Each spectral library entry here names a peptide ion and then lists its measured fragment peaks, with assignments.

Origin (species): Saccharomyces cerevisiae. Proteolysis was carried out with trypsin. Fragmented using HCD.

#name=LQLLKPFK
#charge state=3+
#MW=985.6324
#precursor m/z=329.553
Peak	Peak m/z	abundance	annotation
1	100.989	2
2	101.072	1	immonium Q
3	120.081	6	immonium F
4	123.117	2
5	129.018	5
6	129.103	22	y1-H2O
7	130.087	4	y1-NH3
8	131.119	4
9	139.003	3
10	139.016	1
11	147.113	6	y1
12	153.470	1
13	157.014	2
14	174.993	100
15	176.970	1
16	176.990	46
17	185.082	3
18	192.078	1
19	193.140	1
20	196.122	1	y3++
21	196.144	1
22	197.130	3
23	199.182	3
24	202.109	1
25	209.105	3
26	214.156	2	a2
27	217.135	3
28	223.064	1
29	224.139	2	b2-H2O
30	225.125	1	b2-NH3
31	242.152	5	b2
32	242.186	2
33	245.129	2
34	251.002	6
35	252.999	11
36	266.128	1
37	292.149	1
38	294.182	4	y2
39	305.859	1
40	323.148	1
41	373.225	1	y3-H2O
42	391.235	13	y3
43	428.279	3
44	428.773	4	y7-NH3++
45	465.324	1
46	519.332	4	y4
47	539.238	1
48	632.417	2	y5
49	973.360	1
$$$$
Match confidence: 99%